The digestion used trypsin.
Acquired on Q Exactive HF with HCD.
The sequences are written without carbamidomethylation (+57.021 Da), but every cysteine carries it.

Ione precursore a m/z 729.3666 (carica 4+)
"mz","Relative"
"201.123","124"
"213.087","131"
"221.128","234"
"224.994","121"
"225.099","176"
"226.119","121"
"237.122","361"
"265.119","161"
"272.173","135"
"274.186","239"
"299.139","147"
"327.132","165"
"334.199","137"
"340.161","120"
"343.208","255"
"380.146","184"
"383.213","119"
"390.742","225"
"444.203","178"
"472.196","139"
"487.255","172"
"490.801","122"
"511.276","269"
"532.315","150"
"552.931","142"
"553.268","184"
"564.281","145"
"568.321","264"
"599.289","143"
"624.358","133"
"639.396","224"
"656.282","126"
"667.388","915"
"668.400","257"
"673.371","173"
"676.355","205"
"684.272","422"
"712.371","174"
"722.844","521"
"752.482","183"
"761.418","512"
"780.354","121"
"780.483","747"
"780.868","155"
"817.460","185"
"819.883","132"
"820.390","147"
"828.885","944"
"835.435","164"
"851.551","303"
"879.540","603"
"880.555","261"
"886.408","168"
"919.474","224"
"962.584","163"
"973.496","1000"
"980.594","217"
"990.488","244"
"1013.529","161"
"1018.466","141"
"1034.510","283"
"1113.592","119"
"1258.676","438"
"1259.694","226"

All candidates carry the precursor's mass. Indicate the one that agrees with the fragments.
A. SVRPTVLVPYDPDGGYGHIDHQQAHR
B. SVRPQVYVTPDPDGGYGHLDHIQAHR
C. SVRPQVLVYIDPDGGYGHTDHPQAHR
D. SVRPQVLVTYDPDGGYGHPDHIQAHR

D, which is SVRPQVLVTYDPDGGYGHPDHIQAHR.

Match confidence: 0.99
Peak annotations: int. VT = 201.123; int. DP = 213.087; int. PQ = 226.119; int. TY-CO = 237.122; int. TY = 265.119; int. PDGG = 327.132; b6++ = 334.199; b3 = 343.208; int. TYD = 380.146; y3 = 383.213; b7++ = 390.742; y8++ = 487.255; b9++ = 490.801; y4 = 511.276; y15+++ = 552.931; y15+++ M+1 = 553.268; b5 = 568.321; y5 = 624.358; a6 = 639.396; b6 = 667.388; y13++ = 722.844; a7 = 752.482; y6 = 761.418; y14++ = 780.354; b7 = 780.483; y15-H2O++ = 819.883; y15-H2O++ M+1 = 820.390; y15++ = 828.885; a8 = 851.551; b8 = 879.540; y16++ = 886.408; b9-H2O = 962.584; y8 = 973.496; b9 = 980.594; y18++ = 1018.466; b11 = 1258.676